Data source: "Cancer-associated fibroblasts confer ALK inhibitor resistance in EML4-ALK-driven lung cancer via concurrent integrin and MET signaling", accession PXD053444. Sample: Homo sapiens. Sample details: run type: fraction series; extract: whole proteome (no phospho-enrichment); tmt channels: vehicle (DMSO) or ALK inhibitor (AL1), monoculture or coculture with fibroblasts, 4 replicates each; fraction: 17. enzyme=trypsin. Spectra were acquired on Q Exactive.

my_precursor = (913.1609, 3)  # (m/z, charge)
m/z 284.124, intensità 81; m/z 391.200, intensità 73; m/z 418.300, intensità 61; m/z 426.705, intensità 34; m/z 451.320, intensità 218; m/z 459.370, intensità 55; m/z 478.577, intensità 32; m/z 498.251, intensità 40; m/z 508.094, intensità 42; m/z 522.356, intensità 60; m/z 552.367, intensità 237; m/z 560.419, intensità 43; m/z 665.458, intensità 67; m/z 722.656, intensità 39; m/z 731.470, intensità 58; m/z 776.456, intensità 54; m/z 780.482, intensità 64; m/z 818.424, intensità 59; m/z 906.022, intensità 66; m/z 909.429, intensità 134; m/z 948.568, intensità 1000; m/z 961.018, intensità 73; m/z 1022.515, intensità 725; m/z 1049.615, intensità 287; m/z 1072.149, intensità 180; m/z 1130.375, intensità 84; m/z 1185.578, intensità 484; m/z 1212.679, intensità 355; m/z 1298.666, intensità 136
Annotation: y1 +K[TMTpro] (451.32), y2 +T (552.37), y3 +L (665.46), y4 +D (780.48), y6 +PA (948.57), y7 +T (1049.62), y8 +Y (1212.68), b1 +[TMTpro]-L (418.30), b5 (909.43), b6 +L (1022.52), b7 +Y (1185.58), b8 +L (1298.67), y13-H2O(2+) (906.02), int. PAD (284.12), int. YLN (391.20)
Match: [TMTpro]-LSEDC[Carbamidomethyl]LYLNIYTPADLTK[TMTpro] (near certain, 99%)
Mods: a TMTpro tag on the N-terminus, carbamidomethylation on C5 and a TMTpro tag on K18 | Theoretical neutral mass: 2736.4541 Da | Mass error: +2.5 ppm | Cleavages seen: 12 of 17 | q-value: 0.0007 | Order not fixed by the main ion series: S2-C5, N9-I10, P13-A14